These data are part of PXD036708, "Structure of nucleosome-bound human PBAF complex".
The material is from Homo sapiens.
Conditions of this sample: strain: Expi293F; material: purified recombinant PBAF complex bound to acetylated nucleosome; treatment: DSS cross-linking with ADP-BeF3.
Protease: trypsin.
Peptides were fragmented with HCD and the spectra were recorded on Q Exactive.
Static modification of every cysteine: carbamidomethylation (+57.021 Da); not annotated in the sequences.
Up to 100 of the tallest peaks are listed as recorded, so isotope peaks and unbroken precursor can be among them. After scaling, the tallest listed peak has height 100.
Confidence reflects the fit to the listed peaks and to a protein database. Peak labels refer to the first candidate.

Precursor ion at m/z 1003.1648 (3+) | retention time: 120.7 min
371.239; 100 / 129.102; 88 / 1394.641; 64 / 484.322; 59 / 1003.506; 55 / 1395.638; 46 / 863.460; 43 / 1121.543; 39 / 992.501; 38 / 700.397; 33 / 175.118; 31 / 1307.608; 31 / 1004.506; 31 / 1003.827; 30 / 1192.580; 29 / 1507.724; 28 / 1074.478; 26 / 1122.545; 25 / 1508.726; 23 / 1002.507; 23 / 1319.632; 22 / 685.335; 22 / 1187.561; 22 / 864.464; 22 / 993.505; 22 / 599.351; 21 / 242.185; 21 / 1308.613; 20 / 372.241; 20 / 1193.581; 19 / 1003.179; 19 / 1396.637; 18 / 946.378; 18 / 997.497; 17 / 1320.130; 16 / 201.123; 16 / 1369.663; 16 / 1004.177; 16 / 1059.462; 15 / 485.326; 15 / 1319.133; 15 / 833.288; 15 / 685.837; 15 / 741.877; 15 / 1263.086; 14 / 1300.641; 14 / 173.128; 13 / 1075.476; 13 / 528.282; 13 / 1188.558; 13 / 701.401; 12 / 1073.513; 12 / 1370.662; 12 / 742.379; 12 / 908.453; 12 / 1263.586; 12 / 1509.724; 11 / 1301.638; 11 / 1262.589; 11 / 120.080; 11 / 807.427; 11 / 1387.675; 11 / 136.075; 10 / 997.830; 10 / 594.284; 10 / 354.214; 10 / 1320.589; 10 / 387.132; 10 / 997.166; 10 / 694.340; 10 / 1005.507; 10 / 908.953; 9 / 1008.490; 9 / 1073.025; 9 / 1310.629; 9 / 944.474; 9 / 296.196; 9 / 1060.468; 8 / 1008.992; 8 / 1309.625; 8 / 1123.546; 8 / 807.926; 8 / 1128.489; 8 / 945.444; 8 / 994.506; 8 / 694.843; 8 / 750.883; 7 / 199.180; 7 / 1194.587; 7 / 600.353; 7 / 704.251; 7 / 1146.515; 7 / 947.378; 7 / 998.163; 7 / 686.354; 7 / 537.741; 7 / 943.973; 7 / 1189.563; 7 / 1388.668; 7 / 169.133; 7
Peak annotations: y1 (175.118) | y3 (371.239) | y4 (484.322) | y5 (599.351) | y6 (700.397) | y7 (863.460) | y8 (992.501) | y9 (1121.543) | y10 (1192.580) | y11 (1307.608) | y12 (1394.641) | y13 (1507.724) | b2 (242.185) | b9 (1074.478) | b9++ (537.741) | b10 (1187.561) | b10++ (594.284) | b11 (1300.641) | b12 (1387.675) | b12++ (694.340) | b13++ (750.883) | b14++ (807.427) | b16++ (908.453) | b17++ (943.973) | b18++ (1008.490) | b22++ (1262.589) | b23++ (1319.133) | y3-NH3 (354.214) | b12-H2O (1369.663) | b12-H2O++ (685.335) | b13-H2O++ (741.877) | p-H2O+++ (997.166) | internal-LS-CO (173.128) | internal-LS (201.123) | internal-PEC (387.132) | internal-PECSTE (704.251) | Imm-Y (136.075) | y3 13C (372.241) | y4 13C (485.326) | y5 13C (600.353) | b12-H2O++ 13C (685.837) | b12++ 13C (694.843) | y6 13C (701.401) | b13-H2O++ 13C (742.379) | b14++ 13C (807.926) | y7 13C (864.464) | b16++ 13C (908.953) | b17++ 13C (944.474) | y8 13C (993.505) | y8 13C2 (994.506) | p-H2O+++ 13C (997.497) | p-H2O+++ 13C2 (997.830) | p-H2O+++ 13C3 (998.163) | b18++ 13C (1008.992) | b9 13C (1075.476) | y9 13C (1122.545) | y9 13C2 (1123.546) | b10 13C (1188.558) | b10 13C2 (1189.563) | y10 13C (1193.581) | y10 13C2 (1194.587) | b22++ 13C (1263.086) | b22++ 13C2 (1263.586) | b11 13C (1301.638) | y11 13C (1308.613) | y11 13C2 (1309.625) | y11 13C3 (1310.629) | b23++ 13C (1319.632) | b23++ 13C2 (1320.130) | b12-H2O 13C (1370.662) | b12 13C (1388.668) | y12 13C (1395.638) | y12 13C2 (1396.637) | y13 13C (1508.726) | y13 13C2 (1509.724)
Putative peptide: LKPECSTEELLSILSDAEEYTDLPVR 99%
Elemental formula: C130H211N31O48S
Calculated monoisotopic mass: 3006.4743 Da
Mass error: -0.6 ppm
Share of listed intensity explained: 76%
Bonds covered: 17 of 25
From protein: Activating signal cointegrator 1 complex subunit 3 (ASCC3, Q8N3C0)
Neutral mass: 3006.473 Da
Order not shown by the fragments: L1-K2, P3-E9, P24-V25